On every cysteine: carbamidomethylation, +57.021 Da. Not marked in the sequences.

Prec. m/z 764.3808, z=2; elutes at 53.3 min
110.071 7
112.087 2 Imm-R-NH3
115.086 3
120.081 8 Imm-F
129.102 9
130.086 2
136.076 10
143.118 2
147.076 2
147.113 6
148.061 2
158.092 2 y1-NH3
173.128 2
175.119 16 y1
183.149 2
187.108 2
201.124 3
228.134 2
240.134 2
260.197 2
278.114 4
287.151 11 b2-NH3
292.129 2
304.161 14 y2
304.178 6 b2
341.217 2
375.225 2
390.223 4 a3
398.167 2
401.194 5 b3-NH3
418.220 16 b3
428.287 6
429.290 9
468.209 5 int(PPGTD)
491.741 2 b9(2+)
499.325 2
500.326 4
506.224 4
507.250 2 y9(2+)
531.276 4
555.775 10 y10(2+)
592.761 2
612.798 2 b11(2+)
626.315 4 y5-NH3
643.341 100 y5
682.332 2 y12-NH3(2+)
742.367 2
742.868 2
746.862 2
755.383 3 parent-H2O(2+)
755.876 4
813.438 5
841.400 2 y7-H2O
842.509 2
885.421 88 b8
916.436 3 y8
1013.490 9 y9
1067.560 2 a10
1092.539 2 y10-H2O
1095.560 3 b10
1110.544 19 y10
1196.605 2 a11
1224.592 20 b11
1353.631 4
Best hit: FRNPPGTDPLEER
Posterior probability: 0.99
Modified residues: none
Chemical formula: C66H102N20O22
Precursor error: -0.5 ppm
Explained intensity: 75%
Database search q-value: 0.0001
From protein: Cell cycle control protein 50A (TMEM30A, Q17QL5)
Location: 214-226
Protein's organism: Bos taurus
Residues the ladder does not order: F1-R2, G6-D8

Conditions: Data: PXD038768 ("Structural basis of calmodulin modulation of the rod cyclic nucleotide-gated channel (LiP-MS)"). The sample was taken from Bos taurus. Sample details: material: rod outer segment membranes. Enzymatic digestion was performed using trypsin. The spectra come from Orbitrap Exploris 480, and fragmentation was by HCD.